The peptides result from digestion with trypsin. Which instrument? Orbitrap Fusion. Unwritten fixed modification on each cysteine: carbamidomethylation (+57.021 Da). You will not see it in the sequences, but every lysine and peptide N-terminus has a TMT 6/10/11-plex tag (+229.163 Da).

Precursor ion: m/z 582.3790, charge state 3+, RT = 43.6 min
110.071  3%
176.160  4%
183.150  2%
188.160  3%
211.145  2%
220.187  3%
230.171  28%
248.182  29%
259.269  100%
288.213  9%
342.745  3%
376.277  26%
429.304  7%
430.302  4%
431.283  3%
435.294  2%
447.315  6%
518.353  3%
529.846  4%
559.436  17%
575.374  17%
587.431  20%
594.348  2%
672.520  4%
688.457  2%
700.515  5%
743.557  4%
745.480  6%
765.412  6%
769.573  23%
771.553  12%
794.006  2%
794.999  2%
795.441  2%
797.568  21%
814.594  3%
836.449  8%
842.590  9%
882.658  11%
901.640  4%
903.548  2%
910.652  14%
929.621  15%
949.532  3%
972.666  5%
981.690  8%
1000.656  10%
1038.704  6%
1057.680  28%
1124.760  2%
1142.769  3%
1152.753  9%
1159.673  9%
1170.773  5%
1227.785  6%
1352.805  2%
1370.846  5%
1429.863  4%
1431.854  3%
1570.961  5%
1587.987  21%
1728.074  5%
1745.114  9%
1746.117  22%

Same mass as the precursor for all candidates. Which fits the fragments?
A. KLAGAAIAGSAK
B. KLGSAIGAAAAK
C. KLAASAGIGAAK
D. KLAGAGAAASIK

Final answer: C, KLAASAGIGAAK. The b and y ion matches total 5 for A, 6 for B, 16 for C and 4 for D.

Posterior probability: 0.99
Explained peaks: 376.277 = y_1; 447.315 = y_2; 518.353 = y_3; 575.374 = y_4; 688.457 = y_5; 745.480 = y_6; 903.548 = y_8; 587.431 = b_1; 700.515 = b_2; 771.553 = b_3; 842.590 = b_4; 929.621 = b_5; 1000.656 = b_6; 1057.680 = b_7; 1170.773 = b_8; 1227.785 = b_9; 429.304 = y_2-H2O; 1152.753 = b_8-H2O; 559.436 = a_1; 672.520 = a_2; 743.557 = a_3; 814.594 = a_4; 972.666 = a_6; 1142.769 = a_8; 230.171 = tag ion